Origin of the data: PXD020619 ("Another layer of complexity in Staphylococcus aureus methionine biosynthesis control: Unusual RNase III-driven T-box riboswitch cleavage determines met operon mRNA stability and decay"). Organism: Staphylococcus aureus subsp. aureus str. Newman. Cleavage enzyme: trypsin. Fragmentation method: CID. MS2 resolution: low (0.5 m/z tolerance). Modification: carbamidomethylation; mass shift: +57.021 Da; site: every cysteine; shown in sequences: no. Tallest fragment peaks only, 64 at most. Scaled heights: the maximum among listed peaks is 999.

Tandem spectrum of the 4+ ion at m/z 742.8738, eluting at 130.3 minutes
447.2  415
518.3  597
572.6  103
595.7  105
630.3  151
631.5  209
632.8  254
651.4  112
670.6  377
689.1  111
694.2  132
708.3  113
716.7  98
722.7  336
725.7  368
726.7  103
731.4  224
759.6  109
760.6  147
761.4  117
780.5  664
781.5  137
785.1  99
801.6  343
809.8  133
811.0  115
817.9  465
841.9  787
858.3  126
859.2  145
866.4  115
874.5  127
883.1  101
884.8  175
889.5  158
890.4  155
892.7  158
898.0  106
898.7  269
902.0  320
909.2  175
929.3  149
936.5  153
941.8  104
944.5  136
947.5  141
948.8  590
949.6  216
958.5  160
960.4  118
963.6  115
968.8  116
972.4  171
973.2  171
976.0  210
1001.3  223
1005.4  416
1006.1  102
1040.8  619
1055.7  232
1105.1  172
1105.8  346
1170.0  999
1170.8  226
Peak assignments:
447.2: y3
518.3: y4
631.5: y5 or b10^2
670.6: b16^3
780.5: b19^3
817.9: b20^3
841.9: b21^3
889.5: y7
948.8: b15^2
960.4: y8
1005.4: b16^2
1040.8: b17^2
1105.1: b18^2
1170.0: b19^2
Best match: YIDDR[+10.0083]PYNITQHQLQLAEEIAFDR[+10.0083] (strong)
Chemical formula: C119[13C]12H198N28[15N]8O42
Monoisotopic mass: 2967.4630 Da
Mass error: +1.1 ppm
Bond coverage: 7 of 23
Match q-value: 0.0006
Organism: Staphylococcus aureus
Measured neutral mass: 2967.466 Da